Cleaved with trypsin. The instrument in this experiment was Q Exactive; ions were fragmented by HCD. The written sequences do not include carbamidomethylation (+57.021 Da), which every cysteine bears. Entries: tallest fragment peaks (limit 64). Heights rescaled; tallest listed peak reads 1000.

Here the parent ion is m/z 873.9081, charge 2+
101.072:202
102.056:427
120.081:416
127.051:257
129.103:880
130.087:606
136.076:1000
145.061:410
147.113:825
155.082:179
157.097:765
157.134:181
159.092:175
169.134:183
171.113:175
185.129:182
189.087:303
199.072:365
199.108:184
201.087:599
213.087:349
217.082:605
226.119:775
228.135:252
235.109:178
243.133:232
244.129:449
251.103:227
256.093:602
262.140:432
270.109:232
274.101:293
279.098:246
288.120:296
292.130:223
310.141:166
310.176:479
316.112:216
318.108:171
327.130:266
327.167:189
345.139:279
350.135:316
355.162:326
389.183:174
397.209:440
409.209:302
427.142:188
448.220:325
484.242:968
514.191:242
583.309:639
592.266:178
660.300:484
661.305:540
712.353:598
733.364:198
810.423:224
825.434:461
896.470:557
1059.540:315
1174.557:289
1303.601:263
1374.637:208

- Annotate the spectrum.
  147.113 → y1 +K
310.176 → y2 +Y
397.209 → y3 +S
484.242 → y4 +S
583.309 → y5 +V
712.353 → y6 +E
825.434 → y7 +L
896.470 → y8 +A
1059.540 → y9 +Y
1174.557 → y10 +D
1303.601 → y11 +E
1374.637 → y12 +A
157.097 → b2 +VG
244.129 → b3 +S
130.087 → y1-NH3
226.119 → b3-H2O
355.162 → b4-H2O
129.103 → a2
127.051 → int GS-H2O
145.061 → int GS
157.134 → int AL-CO
185.129 → int AL
189.087 → int SE-CO
199.072 → int SE-H2O
201.087 → int EA
217.082 → int SE
235.109 → int YA
243.133 → int LE
251.103 → int SY
270.109 → int SEA-H2O
279.098 → int DY
288.120 → int SEA
316.112 → int AED
345.139 → int GSEA
350.135 → int DYA
102.056 → E immonium
136.076 → Y immonium

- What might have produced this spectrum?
  VGSEAEDYALEVSSYK [high, 99%]

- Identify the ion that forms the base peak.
  That's Y immonium at m/z 136.076, in other words the immonium ion of tyrosine.